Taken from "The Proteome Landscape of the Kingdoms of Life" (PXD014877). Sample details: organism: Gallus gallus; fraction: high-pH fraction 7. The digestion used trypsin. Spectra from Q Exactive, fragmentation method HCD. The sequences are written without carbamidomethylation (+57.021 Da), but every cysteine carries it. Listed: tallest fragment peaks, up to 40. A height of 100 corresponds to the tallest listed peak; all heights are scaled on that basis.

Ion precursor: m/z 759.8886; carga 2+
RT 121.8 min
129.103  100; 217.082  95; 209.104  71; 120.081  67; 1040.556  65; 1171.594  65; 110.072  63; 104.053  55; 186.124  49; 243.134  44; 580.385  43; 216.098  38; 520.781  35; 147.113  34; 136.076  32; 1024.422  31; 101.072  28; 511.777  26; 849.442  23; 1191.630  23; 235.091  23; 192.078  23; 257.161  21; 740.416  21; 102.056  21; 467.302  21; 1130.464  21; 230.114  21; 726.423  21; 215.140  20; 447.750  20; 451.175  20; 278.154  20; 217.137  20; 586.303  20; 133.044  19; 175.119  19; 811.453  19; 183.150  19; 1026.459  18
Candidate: AGKPIICATQMLES (99%)
PTMs: only the fixed ones
Molecular formula: C64H111N17O21S2
Intensity explained: 53%
Cleavages seen: 8 of 13
Neutral mass: 1517.763 Da
Cleavage: one end was not made by the enzyme
Interpreted peaks: y2 (235.091); b3 (257.161); b5 (467.302); b6 (580.385); b7 (740.416); b8 (811.453); b10 (1040.556); b10++ (520.781); b11 (1171.594); b11++ (586.303); y2-H2O (217.082); b9-H2O++ (447.750); b10-H2O++ (511.777); a2 (101.072); int GK (186.124); int LE-CO (215.140); int TQ (230.114); int LE (243.134); E immonium (102.056); M immonium (104.053); C(cam) immonium (133.044)